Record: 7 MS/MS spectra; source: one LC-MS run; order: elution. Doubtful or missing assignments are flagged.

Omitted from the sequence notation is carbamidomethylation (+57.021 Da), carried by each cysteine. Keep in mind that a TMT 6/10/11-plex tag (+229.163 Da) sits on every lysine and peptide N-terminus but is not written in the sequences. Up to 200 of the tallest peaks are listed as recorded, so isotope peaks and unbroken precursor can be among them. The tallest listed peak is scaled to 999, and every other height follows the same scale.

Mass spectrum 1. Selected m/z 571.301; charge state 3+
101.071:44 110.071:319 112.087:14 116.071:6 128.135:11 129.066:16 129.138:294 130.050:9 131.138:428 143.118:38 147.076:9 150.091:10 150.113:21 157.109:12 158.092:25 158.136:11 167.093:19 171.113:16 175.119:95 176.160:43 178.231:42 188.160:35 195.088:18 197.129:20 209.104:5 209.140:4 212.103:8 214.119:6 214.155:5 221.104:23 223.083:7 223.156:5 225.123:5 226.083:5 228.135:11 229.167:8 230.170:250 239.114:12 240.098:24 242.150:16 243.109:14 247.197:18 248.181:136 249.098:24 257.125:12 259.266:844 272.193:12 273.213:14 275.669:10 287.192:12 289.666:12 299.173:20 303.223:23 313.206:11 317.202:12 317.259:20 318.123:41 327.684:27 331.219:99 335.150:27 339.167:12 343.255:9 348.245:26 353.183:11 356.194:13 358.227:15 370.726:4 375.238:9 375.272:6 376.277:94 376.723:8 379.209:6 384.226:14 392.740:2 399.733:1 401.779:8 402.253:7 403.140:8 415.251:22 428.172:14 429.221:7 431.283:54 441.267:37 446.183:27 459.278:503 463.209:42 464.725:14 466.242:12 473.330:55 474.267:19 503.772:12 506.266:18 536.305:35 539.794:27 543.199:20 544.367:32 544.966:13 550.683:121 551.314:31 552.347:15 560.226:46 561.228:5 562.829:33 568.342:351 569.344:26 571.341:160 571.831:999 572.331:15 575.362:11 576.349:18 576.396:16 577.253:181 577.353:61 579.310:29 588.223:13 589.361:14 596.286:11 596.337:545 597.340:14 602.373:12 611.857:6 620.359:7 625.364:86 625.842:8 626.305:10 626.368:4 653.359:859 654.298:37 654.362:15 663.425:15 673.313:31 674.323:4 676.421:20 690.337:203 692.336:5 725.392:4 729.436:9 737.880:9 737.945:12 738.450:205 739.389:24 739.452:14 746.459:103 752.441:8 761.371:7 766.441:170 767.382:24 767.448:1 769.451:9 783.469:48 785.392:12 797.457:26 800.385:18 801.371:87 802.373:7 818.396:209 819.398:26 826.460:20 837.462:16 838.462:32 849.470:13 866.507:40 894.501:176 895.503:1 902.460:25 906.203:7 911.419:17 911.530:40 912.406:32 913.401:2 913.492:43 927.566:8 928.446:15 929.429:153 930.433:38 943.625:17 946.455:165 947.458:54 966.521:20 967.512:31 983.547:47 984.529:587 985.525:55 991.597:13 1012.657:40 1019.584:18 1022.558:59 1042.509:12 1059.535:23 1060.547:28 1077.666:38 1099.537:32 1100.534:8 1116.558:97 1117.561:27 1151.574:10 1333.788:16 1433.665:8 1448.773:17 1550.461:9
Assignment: TQHGLQQLNQCR - almost certain
Labelled peaks: [(175.119, "y1+"), (335.150, "y2+"), (463.209, "y3+"), (577.253, "y4+"), (690.337, "y5+"), (818.396, "y6+"), (946.455, "y7+"), (1059.535, "y8+"), (1116.558, "y9+"), (331.219, "b1+"), (459.278, "b2+"), (596.337, "b3+"), (653.359, "b4+"), (766.441, "b5+"), (894.501, "b6+"), (1022.558, "b7+"), (157.109, "y1-H2O+"), (158.092, "y1-NH3+"), (318.123, "y2-NH3+"), (446.183, "y3-NH3+"), (560.226, "y4-NH3+"), (673.313, "y5-NH3+"), (801.371, "y6-NH3+"), (929.429, "y7-NH3+"), (1042.509, "y8-NH3+"), (1099.537, "y9-NH3+"), (441.267, "b2-H2O+"), (579.310, "b3-NH3+"), (289.666, "b3-H2O++"), (303.223, "a1+"), (431.283, "a2+"), (568.342, "a3+"), (625.364, "a4+"), (738.450, "a5+"), (866.507, "a6+"), (143.118, "int(GL-CO)"), (167.093, "int(HG-CO)"), (171.113, "int(GL)"), (195.088, "int(HG)"), (214.155, "int(LQ-CO)"), (228.135, "int(LN)"), (242.150, "int(LQ)"), (243.109, "int(NQ)"), (257.125, "int(QQ)"), (299.173, "int(GLQ)"), (356.194, "int(QLN)"), (403.140, "int(NQC)"), (101.071, "imm Q"), (110.071, "imm H"), (112.087, "imm R-NH3"), (230.170, "tag ion"), (128.135, "reporter ion"), (129.138, "reporter ion"), (131.138, "reporter ion"), (561.228, "y4-NH3+ M+1"), (569.344, "a3+ M+1"), (597.340, "b3+ M+1"), (626.368, "a4+ M+1"), (654.362, "b4+ M+1"), (739.452, "a5+ M+1"), (767.448, "b5+ M+1"), (802.373, "y6-NH3+ M+1"), (819.398, "y6+ M+1"), (895.503, "b6+ M+1"), (930.433, "y7-NH3+ M+1"), (947.458, "y7+ M+1"), (1060.547, "y8+ M+1"), (1100.534, "y9-NH3+ M+1"), (1117.561, "y9+ M+1")]

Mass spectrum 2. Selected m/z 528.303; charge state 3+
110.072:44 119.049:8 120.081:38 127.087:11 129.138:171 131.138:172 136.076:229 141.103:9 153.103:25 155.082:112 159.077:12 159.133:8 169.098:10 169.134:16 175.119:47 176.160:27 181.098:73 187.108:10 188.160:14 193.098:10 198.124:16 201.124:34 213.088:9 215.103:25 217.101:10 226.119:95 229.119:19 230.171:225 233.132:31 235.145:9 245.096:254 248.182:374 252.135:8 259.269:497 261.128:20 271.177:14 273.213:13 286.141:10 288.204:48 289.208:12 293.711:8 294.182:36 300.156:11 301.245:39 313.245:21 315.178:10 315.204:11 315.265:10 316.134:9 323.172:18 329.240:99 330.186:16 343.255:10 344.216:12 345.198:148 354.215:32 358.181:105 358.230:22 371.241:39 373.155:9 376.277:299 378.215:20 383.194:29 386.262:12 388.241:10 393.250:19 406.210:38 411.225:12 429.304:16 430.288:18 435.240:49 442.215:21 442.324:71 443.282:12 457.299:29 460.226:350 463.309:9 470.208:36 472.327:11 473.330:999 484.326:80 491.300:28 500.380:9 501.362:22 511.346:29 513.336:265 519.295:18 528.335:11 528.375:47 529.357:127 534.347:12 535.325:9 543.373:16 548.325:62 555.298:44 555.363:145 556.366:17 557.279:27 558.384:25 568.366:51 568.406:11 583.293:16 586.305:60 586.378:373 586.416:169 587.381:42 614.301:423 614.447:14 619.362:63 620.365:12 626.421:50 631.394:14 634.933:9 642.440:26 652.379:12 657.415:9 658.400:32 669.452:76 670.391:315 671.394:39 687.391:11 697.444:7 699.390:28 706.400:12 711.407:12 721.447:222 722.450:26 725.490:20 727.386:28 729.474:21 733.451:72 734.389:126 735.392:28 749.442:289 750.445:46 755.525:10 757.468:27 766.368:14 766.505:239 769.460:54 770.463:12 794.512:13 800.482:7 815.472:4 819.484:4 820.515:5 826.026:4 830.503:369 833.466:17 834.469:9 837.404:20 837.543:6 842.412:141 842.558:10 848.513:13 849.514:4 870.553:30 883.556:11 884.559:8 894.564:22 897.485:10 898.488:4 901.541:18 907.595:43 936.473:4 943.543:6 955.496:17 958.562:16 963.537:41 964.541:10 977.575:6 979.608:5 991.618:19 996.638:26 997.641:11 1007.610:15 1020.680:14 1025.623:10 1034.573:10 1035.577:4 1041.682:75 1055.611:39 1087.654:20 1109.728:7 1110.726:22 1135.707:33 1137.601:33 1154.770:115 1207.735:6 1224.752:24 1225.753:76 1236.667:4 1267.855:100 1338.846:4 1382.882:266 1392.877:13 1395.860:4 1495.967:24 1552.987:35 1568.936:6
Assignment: VLSGYVDAIM[Oxidation]IR picked at isotope +1 - almost certain
Labelled peaks: [(175.119, "y1+"), (288.204, "y2+"), (435.240, "y3+"), (548.325, "y4+"), (619.362, "y5+"), (734.389, "y6+"), (329.240, "b1+"), (442.324, "b2+"), (586.378, "b4+"), (749.442, "b5+"), (848.513, "b6+"), (963.537, "b7+"), (1034.573, "b8+"), (271.177, "y2-NH3+"), (371.241, "y3-CH4SO+"), (484.326, "y4-CH4SO+"), (555.363, "y5-CH4SO+"), (670.391, "y6-CH4SO+"), (769.460, "y7-CH4SO+"), (511.346, "b3-H2O+"), (568.366, "b4-H2O+"), (830.503, "b6-H2O+"), (301.245, "a1+"), (501.362, "a3+"), (558.384, "a4+"), (721.447, "a5+"), (820.515, "a6+"), (286.141, "int(VDA)"), (300.156, "int(DAI)"), (136.076, "imm Y"), (230.171, "tag ion"), (129.138, "reporter ion"), (131.138, "reporter ion"), (289.208, "y2+ M+1"), (556.366, "y5-CH4SO+ M+1"), (587.381, "b4+ M+1"), (620.365, "y5+ M+1"), (671.394, "y6-CH4SO+ M+1"), (722.450, "a5+ M+1"), (735.392, "y6+ M+1"), (750.445, "b5+ M+1"), (770.463, "y7-CH4SO+ M+1"), (849.514, "b6+ M+1"), (964.541, "b7+ M+1"), (1035.577, "b8+ M+1")]

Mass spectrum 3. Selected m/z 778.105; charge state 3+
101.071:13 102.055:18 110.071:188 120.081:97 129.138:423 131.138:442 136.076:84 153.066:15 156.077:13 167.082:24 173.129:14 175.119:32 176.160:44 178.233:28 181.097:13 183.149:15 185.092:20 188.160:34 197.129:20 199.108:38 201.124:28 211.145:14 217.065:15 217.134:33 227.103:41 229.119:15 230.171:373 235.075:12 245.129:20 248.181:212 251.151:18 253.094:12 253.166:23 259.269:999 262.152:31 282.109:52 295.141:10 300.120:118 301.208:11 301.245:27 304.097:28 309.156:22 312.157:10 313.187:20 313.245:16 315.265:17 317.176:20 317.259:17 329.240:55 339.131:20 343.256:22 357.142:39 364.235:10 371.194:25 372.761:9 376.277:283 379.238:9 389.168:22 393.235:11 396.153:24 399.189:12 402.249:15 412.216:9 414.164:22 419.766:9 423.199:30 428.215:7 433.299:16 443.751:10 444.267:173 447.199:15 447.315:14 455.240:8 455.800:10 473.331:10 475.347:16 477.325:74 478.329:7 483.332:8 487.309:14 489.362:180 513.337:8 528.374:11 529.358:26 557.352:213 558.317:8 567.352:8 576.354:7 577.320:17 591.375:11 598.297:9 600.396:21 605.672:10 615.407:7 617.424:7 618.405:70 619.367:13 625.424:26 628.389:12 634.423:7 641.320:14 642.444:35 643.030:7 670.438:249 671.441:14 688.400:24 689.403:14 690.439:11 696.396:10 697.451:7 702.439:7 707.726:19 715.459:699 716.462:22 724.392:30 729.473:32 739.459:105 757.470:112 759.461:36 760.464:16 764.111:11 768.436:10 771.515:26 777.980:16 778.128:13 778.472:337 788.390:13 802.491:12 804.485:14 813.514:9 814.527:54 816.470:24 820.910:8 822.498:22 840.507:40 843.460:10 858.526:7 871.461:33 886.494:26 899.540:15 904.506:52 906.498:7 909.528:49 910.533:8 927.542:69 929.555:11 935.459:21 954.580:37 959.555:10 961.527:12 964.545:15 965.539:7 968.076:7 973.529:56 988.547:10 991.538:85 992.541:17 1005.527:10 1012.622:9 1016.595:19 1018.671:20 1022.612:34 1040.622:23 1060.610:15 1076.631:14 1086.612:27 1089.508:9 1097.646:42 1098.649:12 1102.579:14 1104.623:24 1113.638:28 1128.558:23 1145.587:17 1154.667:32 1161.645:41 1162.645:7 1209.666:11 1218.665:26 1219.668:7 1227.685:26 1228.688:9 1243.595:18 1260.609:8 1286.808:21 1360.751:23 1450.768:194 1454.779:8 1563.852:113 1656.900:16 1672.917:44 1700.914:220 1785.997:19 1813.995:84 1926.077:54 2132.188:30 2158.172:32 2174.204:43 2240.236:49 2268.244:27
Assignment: VDIISM[Oxidation]SLGGPSDVPELK picked at isotope +1 - almost certain
Labelled peaks: [(376.277, "y1+"), (489.362, "y2+"), (618.405, "y3+"), (715.459, "y4+"), (814.527, "y5+"), (929.555, "y6+"), (1016.595, "y7+"), (1113.638, "y8+"), (1227.685, "y10+"), (329.240, "b1+"), (444.267, "b2+"), (557.352, "b3+"), (670.438, "b4+"), (757.470, "b5+"), (904.506, "b6+"), (991.538, "b7+"), (1104.623, "b8+"), (1161.645, "b9+"), (1218.665, "b10+"), (600.396, "y3-H2O+"), (697.451, "y4-H2O+"), (577.320, "y9-NH3++"), (1209.666, "y10-H2O+"), (739.459, "b5-H2O+"), (840.507, "b6-CH4SO+"), (886.494, "b6-H2O+"), (927.542, "b7-CH4SO+"), (973.529, "b7-H2O+"), (1040.622, "b8-CH4SO+"), (1086.612, "b8-H2O+"), (1097.646, "b9-CH4SO+"), (1154.667, "b10-CH4SO+"), (301.245, "a1+"), (529.358, "a3+"), (642.444, "a4+"), (729.473, "a5+"), (1076.631, "a8+"), (282.109, "int(PSD-H2O)"), (300.120, "int(PSD)"), (312.157, "int(DVP)"), (357.142, "int(GPSD)"), (399.189, "int(PSDV)"), (102.055, "imm E"), (230.171, "tag ion"), (129.138, "reporter ion"), (131.138, "reporter ion"), (671.441, "b4+ M+1"), (716.462, "y4+ M+1"), (992.541, "b7+ M+1"), (1098.649, "b9-CH4SO+ M+1"), (1162.645, "b9+ M+1"), (1219.668, "b10+ M+1"), (1228.688, "y10+ M+1")]

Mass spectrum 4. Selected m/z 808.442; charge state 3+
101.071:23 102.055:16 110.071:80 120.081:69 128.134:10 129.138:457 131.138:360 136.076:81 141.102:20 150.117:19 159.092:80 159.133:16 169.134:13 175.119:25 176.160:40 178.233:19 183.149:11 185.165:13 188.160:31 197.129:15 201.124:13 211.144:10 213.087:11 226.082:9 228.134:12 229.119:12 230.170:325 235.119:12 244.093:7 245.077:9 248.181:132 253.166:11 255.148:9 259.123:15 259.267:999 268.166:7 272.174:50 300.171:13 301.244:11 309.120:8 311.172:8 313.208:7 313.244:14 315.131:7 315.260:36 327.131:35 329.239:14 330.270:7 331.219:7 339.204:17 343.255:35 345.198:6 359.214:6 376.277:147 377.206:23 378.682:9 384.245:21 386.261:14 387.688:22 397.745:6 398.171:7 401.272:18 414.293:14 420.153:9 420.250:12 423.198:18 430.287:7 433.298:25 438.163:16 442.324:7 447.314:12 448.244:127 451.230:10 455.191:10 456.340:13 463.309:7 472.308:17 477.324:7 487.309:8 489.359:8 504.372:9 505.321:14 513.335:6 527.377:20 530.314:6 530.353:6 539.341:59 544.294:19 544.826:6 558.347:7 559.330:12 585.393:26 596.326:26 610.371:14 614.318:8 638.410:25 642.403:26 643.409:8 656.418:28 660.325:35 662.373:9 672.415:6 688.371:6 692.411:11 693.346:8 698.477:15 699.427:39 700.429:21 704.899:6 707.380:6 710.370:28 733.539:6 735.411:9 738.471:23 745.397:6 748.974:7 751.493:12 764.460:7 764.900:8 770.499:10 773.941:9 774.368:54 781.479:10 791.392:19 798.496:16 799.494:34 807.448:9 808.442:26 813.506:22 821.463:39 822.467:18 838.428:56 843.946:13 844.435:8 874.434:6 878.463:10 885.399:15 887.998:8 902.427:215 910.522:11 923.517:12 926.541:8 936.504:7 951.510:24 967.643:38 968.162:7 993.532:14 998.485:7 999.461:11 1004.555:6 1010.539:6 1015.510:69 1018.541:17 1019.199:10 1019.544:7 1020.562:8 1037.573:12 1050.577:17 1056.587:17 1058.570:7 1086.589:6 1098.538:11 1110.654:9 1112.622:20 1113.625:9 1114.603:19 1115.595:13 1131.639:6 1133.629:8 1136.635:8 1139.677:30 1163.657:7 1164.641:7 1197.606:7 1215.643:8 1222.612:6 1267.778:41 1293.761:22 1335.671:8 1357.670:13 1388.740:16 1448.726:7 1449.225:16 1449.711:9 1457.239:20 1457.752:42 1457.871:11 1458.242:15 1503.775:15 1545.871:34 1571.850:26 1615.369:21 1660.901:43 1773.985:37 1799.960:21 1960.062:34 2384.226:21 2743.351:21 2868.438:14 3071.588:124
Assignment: LLADGVQADILN[Deamidated]M[Oxidation]PNPLQPR picked at isotope +2 - about even or LLADGVQADILNM[Oxidation]PNPLQPR picked at isotope +3 - less likely
Labelled peaks for the first candidate: [(175.119, "y1+"), (272.174, "y2+"), (610.371, "y5+"), (821.463, "y7+"), (343.255, "b1+"), (456.340, "b2+"), (527.377, "b3+"), (642.403, "b4+"), (699.427, "b5+"), (798.496, "b6+"), (926.541, "b7+"), (1112.622, "b9+"), (255.148, "y2-NH3+"), (707.380, "y6-NH3+"), (315.260, "a1+"), (770.499, "a6+"), (101.071, "imm Q"), (230.170, "tag ion"), (128.134, "reporter ion"), (129.138, "reporter ion"), (131.138, "reporter ion"), (643.409, "b4+ M+1"), (700.429, "b5+ M+1"), (799.494, "b6+ M+1"), (822.467, "y7+ M+1"), (1113.625, "b9+ M+1")]

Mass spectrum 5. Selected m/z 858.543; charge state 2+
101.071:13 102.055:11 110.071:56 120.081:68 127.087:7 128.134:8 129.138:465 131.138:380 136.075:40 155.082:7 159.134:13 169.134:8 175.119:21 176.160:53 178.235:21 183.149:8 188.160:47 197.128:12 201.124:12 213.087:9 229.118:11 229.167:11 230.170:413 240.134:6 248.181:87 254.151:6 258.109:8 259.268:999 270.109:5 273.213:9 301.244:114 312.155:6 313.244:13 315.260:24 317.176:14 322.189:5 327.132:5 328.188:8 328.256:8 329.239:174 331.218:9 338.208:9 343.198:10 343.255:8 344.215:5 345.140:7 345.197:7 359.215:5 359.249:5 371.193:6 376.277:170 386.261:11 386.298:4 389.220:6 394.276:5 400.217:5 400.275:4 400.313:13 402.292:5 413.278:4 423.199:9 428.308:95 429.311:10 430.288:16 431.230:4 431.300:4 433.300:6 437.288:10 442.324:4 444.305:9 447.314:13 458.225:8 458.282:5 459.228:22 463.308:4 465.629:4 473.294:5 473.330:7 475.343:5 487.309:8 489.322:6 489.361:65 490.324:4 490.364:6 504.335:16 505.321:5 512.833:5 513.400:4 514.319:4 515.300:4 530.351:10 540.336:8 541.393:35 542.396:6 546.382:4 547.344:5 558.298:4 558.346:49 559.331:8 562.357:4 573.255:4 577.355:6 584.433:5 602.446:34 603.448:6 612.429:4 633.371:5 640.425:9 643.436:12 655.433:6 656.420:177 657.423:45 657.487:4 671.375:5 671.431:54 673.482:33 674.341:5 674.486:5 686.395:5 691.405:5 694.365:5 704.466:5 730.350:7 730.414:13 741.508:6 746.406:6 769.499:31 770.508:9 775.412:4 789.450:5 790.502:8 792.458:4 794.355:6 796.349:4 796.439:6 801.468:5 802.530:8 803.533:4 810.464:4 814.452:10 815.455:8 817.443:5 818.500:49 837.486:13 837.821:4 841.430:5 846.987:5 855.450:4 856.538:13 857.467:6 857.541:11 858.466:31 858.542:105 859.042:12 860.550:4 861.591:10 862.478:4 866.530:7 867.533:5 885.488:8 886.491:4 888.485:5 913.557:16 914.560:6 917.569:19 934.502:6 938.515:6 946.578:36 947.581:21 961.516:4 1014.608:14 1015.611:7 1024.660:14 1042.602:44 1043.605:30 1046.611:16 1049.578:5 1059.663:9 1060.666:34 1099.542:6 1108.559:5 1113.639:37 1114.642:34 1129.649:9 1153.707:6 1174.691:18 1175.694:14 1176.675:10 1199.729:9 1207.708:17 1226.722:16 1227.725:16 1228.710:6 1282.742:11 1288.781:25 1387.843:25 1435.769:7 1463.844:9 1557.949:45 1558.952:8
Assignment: VVLDISGEALLK picked at isotope +1 - almost certain
Labelled peaks: [(376.277, "y1+"), (489.361, "y2+"), (602.446, "y3+"), (673.482, "y4+"), (802.530, "y5+"), (946.578, "y7+"), (1059.663, "y8+"), (1174.691, "y9+"), (329.239, "b1+"), (428.308, "b2+"), (541.393, "b3+"), (656.420, "b4+"), (769.499, "b5+"), (856.538, "b6+"), (913.557, "b7+"), (1042.602, "b8+"), (1113.639, "b9+"), (1226.722, "b10+"), (359.249, "y1-NH3+"), (584.433, "y3-H2O+"), (301.244, "a1+"), (400.313, "a2+"), (513.400, "a3+"), (741.508, "a5+"), (1014.608, "a8+"), (258.109, "int(GEA)"), (328.188, "int(VLD)"), (345.140, "int(SGEA)"), (371.193, "int(GEAL)"), (102.055, "imm E"), (230.170, "tag ion"), (128.134, "reporter ion"), (129.138, "reporter ion"), (131.138, "reporter ion"), (429.311, "b2+ M+1"), (490.364, "y2+ M+1"), (542.396, "b3+ M+1"), (603.448, "y3+ M+1"), (657.423, "b4+ M+1"), (674.486, "y4+ M+1"), (770.508, "b5+ M+1"), (803.533, "y5+ M+1"), (857.541, "b6+ M+1"), (914.560, "b7+ M+1"), (947.581, "y7+ M+1"), (1015.611, "a8+ M+1"), (1043.605, "b8+ M+1"), (1060.666, "y8+ M+1"), (1114.642, "b9+ M+1"), (1175.694, "y9+ M+1"), (1227.725, "b10+ M+1")]

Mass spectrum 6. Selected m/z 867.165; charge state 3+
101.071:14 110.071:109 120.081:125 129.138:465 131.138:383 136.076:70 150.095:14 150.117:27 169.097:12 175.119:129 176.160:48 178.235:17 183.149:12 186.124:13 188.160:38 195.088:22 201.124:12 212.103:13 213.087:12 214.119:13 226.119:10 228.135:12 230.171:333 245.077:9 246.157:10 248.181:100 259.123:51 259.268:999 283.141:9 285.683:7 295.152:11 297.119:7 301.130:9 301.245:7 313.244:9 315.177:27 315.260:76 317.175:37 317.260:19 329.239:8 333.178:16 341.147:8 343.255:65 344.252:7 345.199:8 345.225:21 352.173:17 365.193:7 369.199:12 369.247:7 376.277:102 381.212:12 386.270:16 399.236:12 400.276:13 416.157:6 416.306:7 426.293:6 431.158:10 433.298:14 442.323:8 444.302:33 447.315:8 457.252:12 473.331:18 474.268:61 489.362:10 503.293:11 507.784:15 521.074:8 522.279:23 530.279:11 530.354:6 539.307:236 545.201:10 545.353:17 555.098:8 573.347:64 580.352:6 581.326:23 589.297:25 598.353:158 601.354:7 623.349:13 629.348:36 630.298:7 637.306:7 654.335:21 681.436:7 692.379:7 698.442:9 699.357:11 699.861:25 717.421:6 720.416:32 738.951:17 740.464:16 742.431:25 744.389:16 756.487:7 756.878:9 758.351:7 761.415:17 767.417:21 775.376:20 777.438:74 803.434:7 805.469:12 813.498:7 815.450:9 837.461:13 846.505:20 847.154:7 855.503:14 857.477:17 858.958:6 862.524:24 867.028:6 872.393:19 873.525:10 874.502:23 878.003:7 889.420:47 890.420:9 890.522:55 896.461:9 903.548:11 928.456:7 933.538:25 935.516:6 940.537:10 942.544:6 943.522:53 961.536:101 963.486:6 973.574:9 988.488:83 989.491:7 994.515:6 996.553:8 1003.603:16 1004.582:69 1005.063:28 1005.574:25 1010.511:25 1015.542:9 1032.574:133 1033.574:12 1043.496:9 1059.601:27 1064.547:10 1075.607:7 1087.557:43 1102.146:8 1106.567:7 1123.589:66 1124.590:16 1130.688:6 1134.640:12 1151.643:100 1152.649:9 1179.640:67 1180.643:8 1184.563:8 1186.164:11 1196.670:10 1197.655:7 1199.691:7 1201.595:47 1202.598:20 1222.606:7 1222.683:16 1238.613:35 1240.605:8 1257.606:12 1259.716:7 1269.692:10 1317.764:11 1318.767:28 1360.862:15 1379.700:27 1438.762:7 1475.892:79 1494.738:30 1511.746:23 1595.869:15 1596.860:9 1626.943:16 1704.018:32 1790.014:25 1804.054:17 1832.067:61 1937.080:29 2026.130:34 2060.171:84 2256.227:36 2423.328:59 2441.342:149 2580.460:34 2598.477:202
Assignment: LTEFGIIKDLNEIDGIGHR picked at isotope +1 - almost certain
Labelled peaks: [(175.119, "y1+"), (369.199, "y3+"), (539.307, "y5+"), (654.335, "y6+"), (767.417, "y7+"), (896.461, "y8+"), (1010.511, "y9+"), (1123.589, "y10+"), (1238.613, "y11+"), (1595.869, "y12+"), (2026.130, "y16+"), (2256.227, "y18+"), (343.255, "b1+"), (444.302, "b2+"), (573.347, "b3+"), (720.416, "b4+"), (777.438, "b5+"), (890.522, "b6+"), (1003.603, "b7+"), (1360.862, "b8+"), (1475.892, "b9+"), (1832.067, "b12+"), (2060.171, "b14+"), (295.152, "y2-NH3+"), (352.173, "y3-NH3+"), (522.279, "y5-NH3+"), (637.306, "y6-NH3+"), (1106.567, "y10-NH3+"), (1005.063, "y16-NH3++"), (426.293, "b2-H2O+"), (315.260, "a1+"), (416.306, "a2+"), (545.353, "a3+"), (862.524, "a6+"), (2598.477, "parent+"), (228.135, "int(GIG)"), (365.193, "int(GIGH)"), (110.071, "imm H"), (120.081, "imm F"), (230.171, "tag ion"), (129.138, "reporter ion"), (131.138, "reporter ion"), (1124.590, "y10+ M+1"), (1596.860, "y12+ M+1")]

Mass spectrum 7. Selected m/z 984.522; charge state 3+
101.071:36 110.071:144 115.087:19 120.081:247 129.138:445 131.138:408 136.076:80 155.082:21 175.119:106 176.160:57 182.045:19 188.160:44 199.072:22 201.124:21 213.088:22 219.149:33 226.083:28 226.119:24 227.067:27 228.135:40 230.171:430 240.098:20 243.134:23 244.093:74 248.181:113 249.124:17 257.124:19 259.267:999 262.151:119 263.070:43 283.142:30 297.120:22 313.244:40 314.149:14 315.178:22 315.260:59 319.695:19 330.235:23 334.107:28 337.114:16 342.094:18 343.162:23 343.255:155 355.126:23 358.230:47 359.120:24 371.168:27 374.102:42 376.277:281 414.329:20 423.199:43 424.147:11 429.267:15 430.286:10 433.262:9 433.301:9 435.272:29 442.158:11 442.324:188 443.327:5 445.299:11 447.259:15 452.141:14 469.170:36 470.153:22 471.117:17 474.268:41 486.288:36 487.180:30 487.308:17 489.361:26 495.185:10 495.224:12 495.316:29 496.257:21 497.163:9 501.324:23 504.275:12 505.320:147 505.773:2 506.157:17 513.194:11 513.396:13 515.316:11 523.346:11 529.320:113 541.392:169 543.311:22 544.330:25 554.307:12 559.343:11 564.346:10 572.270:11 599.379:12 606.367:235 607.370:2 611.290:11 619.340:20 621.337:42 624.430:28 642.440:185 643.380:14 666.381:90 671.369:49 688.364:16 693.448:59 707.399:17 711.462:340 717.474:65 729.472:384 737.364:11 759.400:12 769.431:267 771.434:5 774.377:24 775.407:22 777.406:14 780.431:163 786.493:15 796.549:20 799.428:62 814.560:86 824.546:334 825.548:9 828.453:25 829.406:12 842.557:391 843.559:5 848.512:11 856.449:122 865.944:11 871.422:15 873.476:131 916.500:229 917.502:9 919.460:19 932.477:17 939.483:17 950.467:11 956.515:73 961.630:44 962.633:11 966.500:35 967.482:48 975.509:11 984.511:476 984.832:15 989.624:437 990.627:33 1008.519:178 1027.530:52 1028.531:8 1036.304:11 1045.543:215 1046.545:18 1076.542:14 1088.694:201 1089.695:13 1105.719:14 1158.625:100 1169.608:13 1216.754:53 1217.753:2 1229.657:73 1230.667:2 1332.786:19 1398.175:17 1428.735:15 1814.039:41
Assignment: IVVTSIFVQDQDM[Oxidation]ALEFYTEK picked at isotope +1 - highly likely
Labelled peaks: [(376.277, "y1+"), (505.320, "y2+"), (606.367, "y3+"), (769.431, "y4+"), (916.500, "y5+"), (1045.543, "y6+"), (1158.625, "y7+"), (1229.657, "y8+"), (343.255, "b1+"), (442.324, "b2+"), (541.392, "b3+"), (642.440, "b4+"), (729.472, "b5+"), (842.557, "b6+"), (989.624, "b7+"), (1088.694, "b8+"), (1216.754, "b9+"), (487.308, "y2-H2O+"), (1027.530, "y6-H2O+"), (737.364, "y10-H2O++"), (624.430, "b4-H2O+"), (711.462, "b5-H2O+"), (824.546, "b6-H2O+"), (315.260, "a1+"), (414.329, "a2+"), (513.396, "a3+"), (814.560, "a6+"), (961.630, "a7+"), (201.124, "int(VT)"), (228.135, "int(VQ)"), (243.134, "int(LE)"), (244.093, "int(QD)"), (263.070, "int(DM[Oxidation])"), (334.107, "int(DM[Oxidation]A)"), (343.162, "int(VQD)"), (359.120, "int(DQD)"), (447.259, "int(SIFV)"), (487.180, "int(QDQD)"), (506.157, "int(DQDM[Oxidation])"), (101.071, "imm Q"), (120.081, "imm F"), (136.076, "imm Y"), (230.171, "tag ion"), (129.138, "reporter ion"), (131.138, "reporter ion"), (443.327, "b2+ M+1"), (607.370, "y3+ M+1"), (825.548, "b6-H2O+ M+1"), (843.559, "b6+ M+1"), (917.502, "y5+ M+1"), (962.633, "a7+ M+1"), (990.627, "b7+ M+1"), (1028.531, "y6-H2O+ M+1"), (1046.545, "y6+ M+1"), (1089.695, "b8+ M+1"), (1217.753, "b9+ M+1"), (1230.667, "y8+ M+1")]

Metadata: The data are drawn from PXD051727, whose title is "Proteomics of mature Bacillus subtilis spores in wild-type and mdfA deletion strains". The sample was obtained from Bacillus subtilis PY79. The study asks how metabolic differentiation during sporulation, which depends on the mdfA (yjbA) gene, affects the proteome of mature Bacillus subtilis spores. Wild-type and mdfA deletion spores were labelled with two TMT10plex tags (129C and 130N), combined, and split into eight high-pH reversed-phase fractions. The sample: strain: PY79; material: mature spores; extract: high pH reversed-phase peptide fraction; fraction: 5. Proteins were digested with trypsin. Instrument used: Orbitrap Fusion.